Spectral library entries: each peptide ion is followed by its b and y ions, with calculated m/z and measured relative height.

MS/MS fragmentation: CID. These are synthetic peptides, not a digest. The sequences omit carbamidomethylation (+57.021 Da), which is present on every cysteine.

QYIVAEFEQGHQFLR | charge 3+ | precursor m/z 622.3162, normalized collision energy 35
> (175.1190;3) y1
> (218.1394;1) y3^2+
> (282.1686;2) y4^2+
> (288.2030;10) y2
> (292.1292;26) b2
> (350.6981;29) y5^2+
> (379.2088;19) y6^2+
> (405.2133;32) b3
> (435.2714;48) y3
> (443.2381;51) y7^2+
> (504.2816;8) b4
> (507.7594;45) y8^2+
> (563.3300;48) y4
> (575.3188;10) b5
> (581.2936;353) y9^2+
> (645.8149;293) y10^2+
> (651.8093;15) b11^2+
> (681.3335;999) y11^2+
> (700.3889;29) y5
> (704.3614;10) b6
> (715.8386;4) b12^2+
> (730.8677;583) y12^2+
> (757.4104;52) y6
> (787.4097;462) y13^2+
> (789.3728;42) b13^2+
> (845.9149;4) b14^2+
> (851.4298;3) b7
> (868.9414;17) y14^2+
> (885.4689;25) y7
> (980.4724;3) b8
> (1014.5115;7) y8
> (1108.5310;1) b9
> (1161.5800;1) y9
> (1290.6226;1) y10
> (1302.6113;1) b11

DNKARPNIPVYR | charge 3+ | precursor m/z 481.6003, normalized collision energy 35
> (175.1190;30) y1
> (179.5897;1) b3^2+
> (215.1082;1) b4^2+
> (219.1290;1) y3^2+
> (230.0771;46) b2
> (267.6554;265) y4^2+
> (293.1588;20) b5^2+
> (324.1974;28) y5^2+
> (338.1823;38) y2
> (358.1721;16) b3
> (381.2189;27) y6^2+
> (398.7067;59) b7^2+
> (429.7452;60) y7^2+
> (437.2507;276) y3
> (455.2487;175) b8^2+
> (503.7751;5) b9^2+
> (507.7958;181) y8^2+
> (534.3035;688) y4
> (543.3143;999) y9^2+
> (553.3093;38) b10^2+
> (585.3104;24) b5
> (607.3618;930) y10^2+
> (647.3875;33) y5
> (664.3833;44) y11^2+
> (682.3631;6) b6
> (761.4304;15) y6
> (796.4060;17) b7
> (858.4832;33) y7
> (909.4901;32) b8
> (1105.6113;2) b10

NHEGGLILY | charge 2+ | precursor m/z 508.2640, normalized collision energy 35
> (182.0812;397) y1
> (252.1091;7) b2
> (295.1652;534) y2
> (304.6430;1) b6^2+
> (361.1850;79) b7^2+
> (381.1517;7) b3
> (408.2493;93) y3
> (417.7271;816) b8^2+
> (438.1732;3) b4
> (451.2425;1) y8^2+
> (495.1946;6) b5
> (521.3334;4) y4
> (578.3548;1) y5
> (608.2787;107) b6
> (635.3763;2) y6
> (721.3628;999) b7
> (764.4189;6) y7
> (834.4468;982) b8
> (901.4778;1) y8

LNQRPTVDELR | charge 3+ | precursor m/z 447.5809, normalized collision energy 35
> (144.6051;1) y2^2+
> (175.1190;13) y1
> (209.1264;3) y3^2+
> (228.1343;148) b2
> (256.6506;28) b4^2+
> (266.6399;22) y4^2+
> (288.2030;148) y2
> (305.1770;8) b5^2+
> (316.1741;25) y5^2+
> (355.7008;35) b6^2+
> (356.1928;27) b3
> (366.6980;5) y6^2+
> (415.2243;117) y7^2+
> (417.2456;81) y3
> (462.7485;13) b8^2+
> (512.2939;28) b4
> (532.2725;305) y4
> (557.3042;999) y9^2+
> (583.8118;7) b10^2+
> (609.3467;1) b5
> (614.3256;580) y10^2+
> (631.3409;67) y5
> (710.3944;15) b6
> (732.3887;16) y6
> (809.4628;10) b7
> (829.4414;25) y7
> (924.4897;2) b8
> (985.5425;1) y8
> (1053.5323;1) b9
> (1113.6011;1) y9

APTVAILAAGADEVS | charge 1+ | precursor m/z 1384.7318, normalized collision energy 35
> (440.2504;15) b5
> (520.2249;2) y5
> (553.3344;28) b6
> (577.2464;11) y6
> (648.2835;62) y7
> (666.4185;85) b7
> (719.3206;96) y8
> (737.4556;134) b8
> (808.4927;158) b9
> (832.4047;16) y9
> (865.5142;136) b10
> (936.5513;146) b11
> (945.4888;17) y10
> (1016.5259;14) y11
> (1051.5782;132) b12
> (1115.5942;9) y12
> (1180.6208;404) b13
> (1216.6420;6) y13
> (1279.6892;999) b14
> (1313.6947;9) y14

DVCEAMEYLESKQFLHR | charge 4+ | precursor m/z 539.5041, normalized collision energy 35
> (175.1190;130) y1
> (191.4483;7) y4^3+
> (213.1346;39) y3^2+
> (215.1026;853) b2
> (234.1345;13) y5^3+
> (286.6688;54) y4^2+
> (312.1779;113) y2
> (350.6981;74) y5^2+
> (375.1333;338) b3
> (386.5524;120) y9^3+
> (425.2619;200) y3
> (458.2616;362) y7^2+
> (483.9210;225) y11^3+
> (504.1759;452) b4
> (522.7829;772) y8^2+
> (527.6012;484) y12^3+
> (551.2802;647) y13^3+
> (572.3303;325) y4
> (575.2130;302) b5
> (579.3250;492) y9^2+
> (660.8566;844) y10^2+
> (660.9659;844) b16^3+
> (700.3889;265) y5
> (706.2535;165) b6
> (725.3779;822) y11^2+
> (728.3102;102) b12^2+
> (790.8981;255) y12^2+
> (792.3395;106) b13^2+
> (826.4167;999) y13^2+
> (828.4839;39) y6
> (835.2961;184) b7
> (865.8737;40) b14^2+
> (890.9380;39) y14^2+
> (915.5159;16) y7
> (922.4157;9) b15^2+
> (970.9533;8) y15^2+
> (990.9451;6) b16^2+
> (998.3594;87) b8
> (1020.4875;2) y16^2+
> (1044.5585;11) y8
> (1111.4435;13) b9
> (1157.6426;2) y9
> (1240.4861;3) b10
> (1327.5181;3) b11
> (1455.6130;2) b12

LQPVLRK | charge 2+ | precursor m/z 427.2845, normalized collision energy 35
> (147.1128;2) y1
> (242.1499;306) b2
> (303.2139;3) y2
> (306.7132;74) y5^2+
> (339.2027;1) b3
> (354.2318;6) b6^2+
> (370.7425;7) y6^2+
> (416.2980;8) y3
> (438.2711;2) b4
> (515.3664;6) y4
> (551.3552;2) b5
> (612.4191;999) y5
> (707.4563;11) b6
> (740.4777;1) y6

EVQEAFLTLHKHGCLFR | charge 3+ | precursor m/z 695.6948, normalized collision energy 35
> (229.1183;11) b2
> (298.1547;6) y4^2+
> (322.1874;26) y2
> (357.1768;29) b3
> (395.1949;279) y6^2+
> (435.2714;8) y3
> (459.2423;68) y7^2+
> (486.2195;40) b4
> (527.7718;183) y8^2+
> (557.2566;150) b5
> (584.3138;167) y9^2+
> (595.3021;48) y4
> (634.8376;312) y10^2+
> (652.3235;288) y5
> (691.3797;83) y11^2+
> (704.3250;28) b6
> (764.9139;999) y12^2+
> (789.3824;216) y6
> (800.4325;810) y13^2+
> (817.4091;63) b7
> (825.9065;7) b14^2+
> (864.9538;794) y14^2+
> (882.4485;28) b15^2+
> (917.4774;55) y7
> (918.4567;40) b8
> (928.9830;818) y15^2+
> (955.9827;38) b16^2+
> (1031.5408;18) b9
> (1054.5364;4) y8
> (1167.6204;3) y9
> (1168.5997;19) b10
> (1268.6681;2) y10
> (1296.6947;19) b11

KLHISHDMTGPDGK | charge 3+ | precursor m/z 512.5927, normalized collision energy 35
> (147.1128;10) y1
> (160.0842;2) y3^2+
> (190.1263;3) b3^2+
> (204.1343;298) y2
> (208.6106;5) y4^2+
> (237.1214;4) y5^2+
> (242.1863;38) b2
> (290.1843;7) b5^2+
> (319.1612;5) y3
> (353.1654;7) y7^2+
> (358.7137;122) b6^2+
> (379.2452;42) b3
> (410.6789;5) y8^2+
> (416.2140;248) y4
> (416.2272;248) b7^2+
> (473.2354;139) y5
> (479.2084;72) y9^2+
> (481.7475;157) b8^2+
> (492.3293;78) b4
> (532.2713;75) b9^2+
> (560.7820;44) b10^2+
> (574.2831;246) y6
> (579.2664;114) y11^2+
> (579.3613;114) b5
> (609.3084;42) b11^2+
> (647.7959;406) y12^2+
> (666.8219;999) b12^2+
> (695.3326;102) b13^2+
> (704.3379;441) y13^2+
> (705.3236;218) y7
> (716.4202;33) b6
> (820.3505;134) y8
> (831.4471;21) b7
> (957.4095;11) y9
> (962.4877;20) b8
> (1044.4415;35) y10
> (1063.5353;3) b9
> (1120.5568;2) b10
> (1157.5255;13) y11

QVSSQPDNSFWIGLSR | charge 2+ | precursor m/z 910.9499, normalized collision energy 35
> (262.1510;14) y2
> (315.1663;6) b3
> (375.2350;14) y3
> (402.1983;11) b4
> (432.2565;192) y4
> (483.2638;2) y8^2+
> (530.2569;78) b5
> (540.2853;1) y9^2+
> (545.3406;111) y5
> (597.7988;1) y10^2+
> (627.3097;2) b6
> (646.3251;48) y11^2+
> (710.3544;16) y12^2+
> (731.4199;137) y6
> (742.3366;11) b7
> (753.8704;10) y13^2+
> (797.3864;73) y14^2+
> (846.9207;19) y15^2+
> (856.3795;12) b8
> (878.4883;83) y7
> (943.4116;8) b9
> (965.5203;61) y8
> (1079.5632;63) y9
> (1090.4800;23) b10
> (1194.5902;22) y10
> (1276.5593;28) b11
> (1291.6429;999) y11
> (1389.6433;63) b12
> (1419.7015;33) y12
> (1446.6648;7) b13
> (1506.7335;40) y13
> (1559.7489;22) b14
> (1593.7656;92) y14
> (1646.7809;8) b15

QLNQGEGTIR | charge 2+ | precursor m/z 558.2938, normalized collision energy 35
> (175.1190;99) y1
> (242.1499;119) b2
> (288.1610;270) y5^2+
> (288.2030;270) y2
> (356.1928;143) b3
> (380.7010;68) y7^2+
> (389.2507;114) y3
> (437.7225;243) y8^2+
> (446.2722;847) y4
> (484.2514;74) b4
> (494.2645;61) y9^2+
> (541.2729;672) b5
> (575.3148;213) y5
> (632.3362;999) y6
> (670.3155;54) b6
> (727.3369;26) b7
> (760.3948;231) y7
> (828.3846;19) b8
> (874.4377;704) y8
> (941.4687;40) b9
> (987.5218;19) y9

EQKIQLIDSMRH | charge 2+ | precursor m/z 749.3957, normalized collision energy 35
> (258.1085;3) b2
> (312.1779;32) y2
> (386.2034;36) b3
> (427.2607;7) b7^2+
> (436.2263;7) y7^2+
> (443.2184;18) y3
> (499.2875;50) b4
> (500.2556;16) y8^2+
> (528.2902;10) b9^2+
> (530.2504;281) y4
> (556.7977;17) y9^2+
> (620.8452;203) y10^2+
> (627.3461;24) b5
> (645.2773;198) y5
> (671.8610;377) b11^2+
> (684.8745;94) y11^2+
> (740.4301;999) b6
> (758.3614;111) y6
> (853.5142;43) b7
> (871.4454;134) y7
> (968.5411;139) b8
> (999.5040;185) y8
> (1055.5731;7) b9
> (1112.5881;138) y9
> (1186.6136;20) b10
> (1240.6831;22) y10
> (1342.7147;111) b11

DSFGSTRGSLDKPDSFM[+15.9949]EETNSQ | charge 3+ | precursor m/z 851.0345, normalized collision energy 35
> (348.1514;34) y3
> (350.1347;9) b3
> (407.1561;19) b4
> (448.1989;2) b9^2+
> (449.1991;53) y4
> (494.1881;13) b5
> (504.7409;7) b10^2+
> (562.2543;12) b11^2+
> (578.2416;45) y5
> (595.2358;11) b6
> (626.3018;145) b12^2+
> (674.8282;1) b13^2+
> (707.2842;102) y6
> (714.8010;57) y12^2+
> (732.3417;162) b14^2+
> (751.3369;46) b7
> (772.3145;92) y13^2+
> (775.8577;89) b15^2+
> (808.3584;82) b8
> (828.8565;56) y14^2+
> (854.3196;4) y7
> (872.3726;12) y15^2+
> (895.3904;67) b9
> (900.8832;30) y16^2+
> (922.9096;293) b17^2+
> (987.4309;287) b18^2+
> (1001.3881;27) y8
> (1008.4745;65) b10
> (1029.4576;41) y18^2+
> (1051.9521;739) b19^2+
> (1072.9736;39) y19^2+
> (1088.4200;90) y9
> (1101.4844;163) y20^2+
> (1102.4761;657) b20^2+
> (1123.5015;163) b11
> (1159.4976;952) b21^2+
> (1175.0186;46) y21^2+
> (1203.0135;999) b22^2+
> (1203.4470;999) y10
> (1218.5347;7) y22^2+
> (1251.5964;20) b12
> (1300.4998;76) y11
> (1348.6492;1) b13
> (1428.5947;8) y12
> (1463.6761;7) b14